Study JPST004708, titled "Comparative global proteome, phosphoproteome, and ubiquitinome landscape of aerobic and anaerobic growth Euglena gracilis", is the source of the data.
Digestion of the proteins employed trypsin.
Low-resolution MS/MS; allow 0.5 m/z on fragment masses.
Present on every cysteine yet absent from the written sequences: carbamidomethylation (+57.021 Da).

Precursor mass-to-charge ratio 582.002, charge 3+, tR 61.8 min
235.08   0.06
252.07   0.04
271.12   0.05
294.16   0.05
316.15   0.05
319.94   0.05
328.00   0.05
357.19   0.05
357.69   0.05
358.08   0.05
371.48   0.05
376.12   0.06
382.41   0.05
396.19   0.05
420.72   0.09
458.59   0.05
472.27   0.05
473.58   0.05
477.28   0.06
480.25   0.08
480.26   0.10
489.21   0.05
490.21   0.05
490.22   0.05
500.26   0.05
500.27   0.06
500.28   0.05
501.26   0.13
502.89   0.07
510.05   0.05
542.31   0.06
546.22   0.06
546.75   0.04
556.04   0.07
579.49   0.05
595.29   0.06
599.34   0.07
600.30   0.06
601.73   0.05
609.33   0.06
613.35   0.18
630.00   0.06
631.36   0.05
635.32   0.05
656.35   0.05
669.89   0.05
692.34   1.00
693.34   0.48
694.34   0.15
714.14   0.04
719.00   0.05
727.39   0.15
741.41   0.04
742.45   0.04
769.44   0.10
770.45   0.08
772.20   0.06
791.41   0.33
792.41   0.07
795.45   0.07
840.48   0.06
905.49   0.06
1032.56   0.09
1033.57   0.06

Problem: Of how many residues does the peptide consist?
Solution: It contains 17 residues.

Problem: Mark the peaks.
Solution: y4 (480.26); y6 +PD (692.34); y7 +V (791.41); y10 +GAL (1032.56); b3 +LAM (316.15); b5 +LA (500.27); b6 +I (613.35); b8 +VG (769.44); b9 +A (840.48); b9(2+) (420.72); b10(2+) +L (477.28); y6+i (693.34); y7+i (792.41); y10+i (1033.57)

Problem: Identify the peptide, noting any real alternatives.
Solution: LAMLAIVGALVPDYLGK
Confidence: 0.99
Lower-ranked matches: none found

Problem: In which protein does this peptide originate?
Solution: Chloroplast light-harvesting complex I protein Lhca1 (A4QPI5), residues 397 to 413.

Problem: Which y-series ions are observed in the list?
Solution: y4, y6, y7 and y10.

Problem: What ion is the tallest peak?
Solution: Ion y6 is the peak at m/z 692.34: the last 6 residues (PDYLGK), charge 1+.